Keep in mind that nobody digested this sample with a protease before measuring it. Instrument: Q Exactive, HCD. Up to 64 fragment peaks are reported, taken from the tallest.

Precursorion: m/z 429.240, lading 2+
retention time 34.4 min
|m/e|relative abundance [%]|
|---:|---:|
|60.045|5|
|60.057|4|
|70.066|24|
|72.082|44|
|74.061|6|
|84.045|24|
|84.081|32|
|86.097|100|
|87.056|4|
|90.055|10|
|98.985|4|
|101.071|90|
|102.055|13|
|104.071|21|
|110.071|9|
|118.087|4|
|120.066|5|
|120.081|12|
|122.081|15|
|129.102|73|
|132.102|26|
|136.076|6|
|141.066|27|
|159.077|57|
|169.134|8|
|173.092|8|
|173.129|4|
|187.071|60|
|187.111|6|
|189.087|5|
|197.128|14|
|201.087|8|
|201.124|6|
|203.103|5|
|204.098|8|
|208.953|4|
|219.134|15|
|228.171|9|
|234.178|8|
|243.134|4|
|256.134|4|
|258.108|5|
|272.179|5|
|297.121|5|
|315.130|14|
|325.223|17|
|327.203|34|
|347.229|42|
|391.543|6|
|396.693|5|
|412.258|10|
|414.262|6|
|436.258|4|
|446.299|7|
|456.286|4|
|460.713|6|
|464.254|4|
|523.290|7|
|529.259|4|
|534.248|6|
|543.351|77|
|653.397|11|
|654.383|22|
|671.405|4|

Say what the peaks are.
132.102 is y1 +L; 219.134 is y2 +S; 347.229 is y3 +K; 446.299 is y4 +V; 543.351 is y5 +P; 272.179 is y5^2; 671.405 is y6 +Q; 187.071 is b2 +GE; 315.130 is b3 +Q; 201.124 is y2-H2O; 653.397 is y6-H2O; 654.383 is y6-NH3; 327.203 is y6-H2O^2; 297.121 is b3-H2O; 159.077 is a2; 169.134 is internal PV-CO; 197.128 is internal PV; 228.171 is internal VK; 258.108 is internal EQ; 325.223 is internal PVK; 412.258 is internal PVKS; 60.045 is immonium S; 70.066 is immonium P; 72.082 is immonium V; 84.045 is immonium E-H2O; 84.081 is immonium K-NH3; 86.097 is immonium L/I; 101.071 is immonium Q; 102.055 is immonium E

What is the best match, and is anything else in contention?
GEQPVKSL, 0.99